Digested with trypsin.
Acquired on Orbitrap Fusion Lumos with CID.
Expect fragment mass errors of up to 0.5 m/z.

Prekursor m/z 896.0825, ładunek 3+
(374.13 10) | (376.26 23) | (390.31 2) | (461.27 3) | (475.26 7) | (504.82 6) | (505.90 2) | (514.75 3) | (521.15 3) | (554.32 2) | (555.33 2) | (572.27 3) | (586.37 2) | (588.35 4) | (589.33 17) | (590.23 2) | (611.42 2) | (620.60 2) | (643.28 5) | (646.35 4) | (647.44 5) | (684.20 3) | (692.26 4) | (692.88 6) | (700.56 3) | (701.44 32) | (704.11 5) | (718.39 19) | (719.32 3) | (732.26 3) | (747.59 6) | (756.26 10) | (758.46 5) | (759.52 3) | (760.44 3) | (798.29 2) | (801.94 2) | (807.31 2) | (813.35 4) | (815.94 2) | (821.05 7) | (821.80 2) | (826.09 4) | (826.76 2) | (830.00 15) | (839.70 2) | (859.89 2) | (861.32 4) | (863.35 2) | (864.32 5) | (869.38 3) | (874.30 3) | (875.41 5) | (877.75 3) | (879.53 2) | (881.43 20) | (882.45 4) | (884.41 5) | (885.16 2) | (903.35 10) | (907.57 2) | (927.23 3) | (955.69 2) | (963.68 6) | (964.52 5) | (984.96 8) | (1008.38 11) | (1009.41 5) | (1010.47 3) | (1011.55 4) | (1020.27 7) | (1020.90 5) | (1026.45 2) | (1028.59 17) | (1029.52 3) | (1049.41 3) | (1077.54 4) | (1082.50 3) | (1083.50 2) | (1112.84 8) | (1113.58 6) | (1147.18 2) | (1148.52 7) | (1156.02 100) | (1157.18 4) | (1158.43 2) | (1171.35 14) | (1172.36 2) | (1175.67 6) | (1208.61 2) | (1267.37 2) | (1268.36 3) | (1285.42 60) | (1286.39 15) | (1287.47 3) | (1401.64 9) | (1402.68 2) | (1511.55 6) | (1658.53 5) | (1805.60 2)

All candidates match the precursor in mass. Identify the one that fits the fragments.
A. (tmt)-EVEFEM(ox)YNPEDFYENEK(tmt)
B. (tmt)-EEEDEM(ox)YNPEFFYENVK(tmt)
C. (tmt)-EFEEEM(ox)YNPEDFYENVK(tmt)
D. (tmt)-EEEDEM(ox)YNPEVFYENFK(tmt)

B

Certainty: confident
Peaks accounted for:
1156.02: b16^2
1285.42: b8
701.44: y9^2
376.26: y1
881.43: y5
718.39: y4
1028.59: y6
589.33: y3
1286.39: b8 iso1
830.00: b11^2
1171.35: b7
1008.38: b6
756.26: b10^2
903.35: b12^2
1401.64: y9
984.96: b13^2
475.26: y2
1175.67: y7
1511.55: b10
758.46: y10^2
1658.53: b11
1009.41: b6 iso1
882.45: y5 iso1
861.32: b5
1029.52: y6 iso1
732.26: b4
1049.41: b14^2
572.27: y3-NH3
514.75: y6^2
719.32: y4 iso1
1172.36: b7 iso1
1805.60: b12
1402.68: y9 iso1
590.23: y3 iso1